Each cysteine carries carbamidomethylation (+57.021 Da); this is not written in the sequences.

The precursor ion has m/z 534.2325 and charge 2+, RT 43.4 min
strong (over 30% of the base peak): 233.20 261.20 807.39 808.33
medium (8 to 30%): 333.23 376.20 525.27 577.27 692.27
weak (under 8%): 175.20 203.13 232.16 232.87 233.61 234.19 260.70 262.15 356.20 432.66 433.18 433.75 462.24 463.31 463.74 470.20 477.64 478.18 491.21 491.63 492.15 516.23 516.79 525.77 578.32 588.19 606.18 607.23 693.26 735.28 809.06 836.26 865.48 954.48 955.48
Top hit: LFDDDETGR
Conf.: 99%
Chemical formula: C44H66N12O19
Calculated monoisotopic mass: 1066.4567 Da
Precursor mass error: -5.9 ppm
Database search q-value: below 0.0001
Precursor neutral mass: 1066.450 Da
Fragment annotation:
ion	m/z
y2	232.16
a2	233.20
b2	261.20
y3	333.23
b3	376.20
y4	462.24
y8^2	477.64
b4	491.21
precursor-H2O^2	525.27
y5	577.27
b5-H2O	588.19
b5	606.18
b5+i	607.23
y6	692.27
y6+i	693.26
b6	735.28
y7	807.39
y7+i	808.33
y8	954.48
y8+i	955.48

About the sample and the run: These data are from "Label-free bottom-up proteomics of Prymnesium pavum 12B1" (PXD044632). Sample origin: Prymnesium parvum. Conditions of this sample: strain: 12B1; material: lyophilized cell pellet; extract: tryptic peptides (urea/SDS lysate). Enzymatic digestion was performed using trypsin. Note that the data were acquired on Orbitrap Fusion with CID fragmentation. Fragment masses are of low resolution, good to about 0.5 m/z.